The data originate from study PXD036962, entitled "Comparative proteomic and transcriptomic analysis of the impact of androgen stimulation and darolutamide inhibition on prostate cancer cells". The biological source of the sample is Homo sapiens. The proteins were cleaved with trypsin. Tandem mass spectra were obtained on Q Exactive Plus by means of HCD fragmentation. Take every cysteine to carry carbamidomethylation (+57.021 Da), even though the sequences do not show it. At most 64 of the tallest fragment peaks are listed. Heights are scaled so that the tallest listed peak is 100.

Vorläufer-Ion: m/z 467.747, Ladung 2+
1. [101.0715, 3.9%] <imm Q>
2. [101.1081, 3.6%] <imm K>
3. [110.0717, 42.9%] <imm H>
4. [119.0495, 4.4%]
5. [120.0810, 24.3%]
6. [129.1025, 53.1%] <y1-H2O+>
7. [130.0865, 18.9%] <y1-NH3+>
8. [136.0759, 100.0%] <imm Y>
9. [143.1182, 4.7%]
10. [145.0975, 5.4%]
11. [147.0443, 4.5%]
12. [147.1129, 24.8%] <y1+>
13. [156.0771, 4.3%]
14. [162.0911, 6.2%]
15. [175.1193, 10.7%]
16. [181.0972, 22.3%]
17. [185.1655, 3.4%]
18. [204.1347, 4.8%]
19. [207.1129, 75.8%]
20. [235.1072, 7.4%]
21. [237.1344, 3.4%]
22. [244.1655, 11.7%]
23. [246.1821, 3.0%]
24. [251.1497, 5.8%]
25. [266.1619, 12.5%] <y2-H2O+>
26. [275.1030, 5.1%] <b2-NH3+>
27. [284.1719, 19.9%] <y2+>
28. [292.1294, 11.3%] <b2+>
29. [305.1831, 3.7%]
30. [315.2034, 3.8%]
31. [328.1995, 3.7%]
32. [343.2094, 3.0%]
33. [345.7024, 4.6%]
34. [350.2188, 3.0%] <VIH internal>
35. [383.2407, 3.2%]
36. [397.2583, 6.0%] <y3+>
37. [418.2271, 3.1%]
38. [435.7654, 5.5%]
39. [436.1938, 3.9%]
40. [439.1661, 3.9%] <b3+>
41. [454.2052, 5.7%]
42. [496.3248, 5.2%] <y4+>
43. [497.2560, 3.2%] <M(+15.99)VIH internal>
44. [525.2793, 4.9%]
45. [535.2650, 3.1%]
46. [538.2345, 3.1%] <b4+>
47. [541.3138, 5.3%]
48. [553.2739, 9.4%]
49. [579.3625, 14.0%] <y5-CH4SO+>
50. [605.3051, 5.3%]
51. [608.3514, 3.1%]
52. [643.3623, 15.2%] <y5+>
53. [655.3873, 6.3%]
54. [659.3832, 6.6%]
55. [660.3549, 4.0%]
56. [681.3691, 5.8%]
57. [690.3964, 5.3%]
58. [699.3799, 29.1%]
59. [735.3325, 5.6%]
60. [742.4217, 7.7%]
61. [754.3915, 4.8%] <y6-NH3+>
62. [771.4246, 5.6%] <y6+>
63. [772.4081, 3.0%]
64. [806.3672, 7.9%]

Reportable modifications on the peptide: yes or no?
Yes. Mods: oxidation on M3.

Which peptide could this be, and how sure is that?
YQM(+15.99)VIHK [very high, 99%]

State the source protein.
Arginyl-tRNA--protein transferase 1 (ATE1, O95260), residues 298 to 304.

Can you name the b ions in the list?
b2, b3 and b4.

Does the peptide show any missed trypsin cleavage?
No, none.